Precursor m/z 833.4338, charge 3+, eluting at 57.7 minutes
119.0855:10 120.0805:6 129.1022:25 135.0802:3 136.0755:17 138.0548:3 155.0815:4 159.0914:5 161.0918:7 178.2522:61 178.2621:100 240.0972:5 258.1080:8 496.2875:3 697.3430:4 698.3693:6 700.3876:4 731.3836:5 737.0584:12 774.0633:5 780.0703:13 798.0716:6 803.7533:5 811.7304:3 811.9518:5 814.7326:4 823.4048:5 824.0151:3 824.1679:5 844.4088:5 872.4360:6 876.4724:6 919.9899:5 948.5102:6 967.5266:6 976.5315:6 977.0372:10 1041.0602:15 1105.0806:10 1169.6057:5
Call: ADKKAVIQHFQEKVESLEQEAA
P(correct): 90%
Modifications: none
Monoisotopic mass: 2497.2813 Da
Bond coverage: 9 of 21
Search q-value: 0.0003
Taxon: Homo sapiens
Observed mass: 2497.280 Da
Peak identities: 120.0805 = immonium F, 161.0918 = y2+, 496.2875 = b9++, 698.3693 = b12++, 811.9518 = b14++, 876.4724 = b15++, 919.9899 = b16++, 967.5266 = b17-H2O++, 976.5315 = b17++, 977.0372 = b17++ iso1, 1041.0602 = b18++, 1105.0806 = b19++, 1169.6057 = b20++

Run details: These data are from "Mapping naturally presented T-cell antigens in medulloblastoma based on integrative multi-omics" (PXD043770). The biological material was derived from Homo sapiens. The sample: material: brain tumor tissue; clinical group: medulloblastoma; extract: HLA class II immunoprecipitation (Tü39 and L243). These peptides were analyzed without prior protease digestion. The measurements used Orbitrap Fusion Lumos as the mass spectrometer and HCD for fragmentation.